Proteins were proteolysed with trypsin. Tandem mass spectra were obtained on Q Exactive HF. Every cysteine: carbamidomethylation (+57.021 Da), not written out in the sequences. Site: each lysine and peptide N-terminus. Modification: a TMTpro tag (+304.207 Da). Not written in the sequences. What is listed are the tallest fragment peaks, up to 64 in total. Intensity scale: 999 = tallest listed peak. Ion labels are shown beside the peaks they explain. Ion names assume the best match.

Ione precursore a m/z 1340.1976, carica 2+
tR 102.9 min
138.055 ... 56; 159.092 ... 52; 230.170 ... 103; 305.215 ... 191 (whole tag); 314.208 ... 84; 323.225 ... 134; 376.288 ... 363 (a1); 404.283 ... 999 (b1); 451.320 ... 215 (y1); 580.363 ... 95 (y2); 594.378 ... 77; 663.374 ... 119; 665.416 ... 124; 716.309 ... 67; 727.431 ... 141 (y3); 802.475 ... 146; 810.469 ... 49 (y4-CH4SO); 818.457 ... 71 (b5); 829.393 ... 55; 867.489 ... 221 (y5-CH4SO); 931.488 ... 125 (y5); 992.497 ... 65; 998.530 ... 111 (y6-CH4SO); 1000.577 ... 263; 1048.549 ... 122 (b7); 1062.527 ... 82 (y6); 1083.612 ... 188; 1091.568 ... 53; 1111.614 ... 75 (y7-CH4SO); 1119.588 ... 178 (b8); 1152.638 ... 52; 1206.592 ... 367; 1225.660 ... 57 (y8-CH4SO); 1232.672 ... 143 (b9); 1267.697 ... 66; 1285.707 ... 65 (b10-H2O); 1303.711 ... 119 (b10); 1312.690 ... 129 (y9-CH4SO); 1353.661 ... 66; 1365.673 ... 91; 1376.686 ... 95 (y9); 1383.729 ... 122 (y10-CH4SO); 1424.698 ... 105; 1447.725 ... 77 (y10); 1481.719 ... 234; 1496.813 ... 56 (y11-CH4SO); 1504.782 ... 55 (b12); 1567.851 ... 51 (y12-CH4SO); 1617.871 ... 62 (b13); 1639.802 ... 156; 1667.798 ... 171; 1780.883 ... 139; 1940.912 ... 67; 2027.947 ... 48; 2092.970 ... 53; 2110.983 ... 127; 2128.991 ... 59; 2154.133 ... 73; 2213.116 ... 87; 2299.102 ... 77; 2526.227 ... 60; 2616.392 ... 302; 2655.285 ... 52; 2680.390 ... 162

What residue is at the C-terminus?
Residue: lysine (K).

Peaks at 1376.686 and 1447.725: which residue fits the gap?
A residue mass of 71.037, that of alanine (A), matches the observed gap of 71.039.

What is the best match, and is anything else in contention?
VPSTETEALASNLMGM[+15.9949]FEK (98%)

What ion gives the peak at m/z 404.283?
The m/z 404.283 peak is b1, meaning the first residue (V), charge 1+.